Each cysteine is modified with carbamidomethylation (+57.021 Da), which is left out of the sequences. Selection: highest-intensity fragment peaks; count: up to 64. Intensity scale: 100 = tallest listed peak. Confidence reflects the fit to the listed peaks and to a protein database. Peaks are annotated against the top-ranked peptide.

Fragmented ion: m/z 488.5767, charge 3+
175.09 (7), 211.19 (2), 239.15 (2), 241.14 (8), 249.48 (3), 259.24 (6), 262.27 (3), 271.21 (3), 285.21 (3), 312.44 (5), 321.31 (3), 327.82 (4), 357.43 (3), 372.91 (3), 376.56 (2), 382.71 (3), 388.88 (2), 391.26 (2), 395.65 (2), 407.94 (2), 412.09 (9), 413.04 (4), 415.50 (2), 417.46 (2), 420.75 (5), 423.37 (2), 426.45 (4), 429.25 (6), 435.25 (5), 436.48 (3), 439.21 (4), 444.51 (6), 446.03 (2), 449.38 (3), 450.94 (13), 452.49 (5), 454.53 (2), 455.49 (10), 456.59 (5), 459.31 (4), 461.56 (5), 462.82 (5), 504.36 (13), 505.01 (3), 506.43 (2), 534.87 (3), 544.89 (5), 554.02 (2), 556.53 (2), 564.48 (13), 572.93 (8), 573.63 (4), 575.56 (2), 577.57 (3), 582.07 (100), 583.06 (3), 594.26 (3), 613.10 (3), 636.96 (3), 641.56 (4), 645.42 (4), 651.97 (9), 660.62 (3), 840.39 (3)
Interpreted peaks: {"175.09": "y1+", "504.36": "y4+", "840.39": "y7+", "582.07": "y10++", "412.09": "b8++ or y7-H2O++"}
What it could be:
* GSRGQ(deam)HQAHSLER (85%)
Theoretical neutral mass: 1462.7025 Da
Share of listed intensity explained: 36%
Bond coverage: 4 of 12
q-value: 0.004
Protein: Myelin proteolipid protein (PLP1, P04116)
Measured neutral mass: 1462.708 Da
Order taken from the database: G1-R3, G4-H6, Q7-H9, S10-E12

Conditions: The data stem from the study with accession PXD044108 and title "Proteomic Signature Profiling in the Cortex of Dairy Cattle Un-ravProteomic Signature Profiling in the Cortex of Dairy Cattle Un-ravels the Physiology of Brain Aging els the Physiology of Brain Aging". Sampled organism(s): Bos taurus. The sample: material: brain cortex; health: healthy; treatment: aged (16-24 years). Protease: trypsin. Instrument = LTQ Orbitrap; fragmentation = CID. Fragments were measured at unit resolution, so match them within 0.5 m/z.